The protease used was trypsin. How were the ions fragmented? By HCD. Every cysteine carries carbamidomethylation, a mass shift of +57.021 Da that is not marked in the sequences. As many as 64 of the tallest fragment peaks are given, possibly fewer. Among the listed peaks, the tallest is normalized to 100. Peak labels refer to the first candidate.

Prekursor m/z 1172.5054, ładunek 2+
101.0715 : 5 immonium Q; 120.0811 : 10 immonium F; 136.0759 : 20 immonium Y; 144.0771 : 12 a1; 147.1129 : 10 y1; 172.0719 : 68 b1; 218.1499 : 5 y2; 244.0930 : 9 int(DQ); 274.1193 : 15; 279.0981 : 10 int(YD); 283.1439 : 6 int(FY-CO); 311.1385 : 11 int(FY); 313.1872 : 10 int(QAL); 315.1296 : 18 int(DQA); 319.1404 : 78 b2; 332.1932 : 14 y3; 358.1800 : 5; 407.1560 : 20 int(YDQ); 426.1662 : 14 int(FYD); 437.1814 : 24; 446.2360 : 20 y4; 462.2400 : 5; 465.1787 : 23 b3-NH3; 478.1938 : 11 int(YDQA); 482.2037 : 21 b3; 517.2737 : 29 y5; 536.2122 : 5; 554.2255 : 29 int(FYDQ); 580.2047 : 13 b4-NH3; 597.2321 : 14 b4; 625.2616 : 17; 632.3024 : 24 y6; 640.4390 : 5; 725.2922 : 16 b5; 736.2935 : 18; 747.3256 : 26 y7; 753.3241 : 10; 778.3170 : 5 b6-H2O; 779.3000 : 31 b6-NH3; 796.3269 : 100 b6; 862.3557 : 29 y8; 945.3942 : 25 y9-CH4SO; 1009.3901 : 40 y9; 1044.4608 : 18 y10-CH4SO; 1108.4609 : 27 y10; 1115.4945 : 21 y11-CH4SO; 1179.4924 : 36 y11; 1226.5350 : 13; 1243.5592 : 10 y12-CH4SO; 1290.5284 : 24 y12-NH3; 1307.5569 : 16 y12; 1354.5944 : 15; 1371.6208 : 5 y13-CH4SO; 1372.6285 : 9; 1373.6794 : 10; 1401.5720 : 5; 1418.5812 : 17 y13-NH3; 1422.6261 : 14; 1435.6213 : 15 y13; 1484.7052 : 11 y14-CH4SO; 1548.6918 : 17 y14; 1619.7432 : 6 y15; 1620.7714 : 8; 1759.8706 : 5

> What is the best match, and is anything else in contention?
[+43.0058]-QFYDQALQQAVM[+15.9949]DDDANNAK - highly likely, 90%

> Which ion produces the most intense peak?
The m/z 796.3269 peak is b6, meaning the first 6 residues (QFYDQA), charge 1+.

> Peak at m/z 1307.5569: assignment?
At m/z 1307.5569: y12, corresponding to the last 12 residues (QAVMDDDANNAK), charge 1+.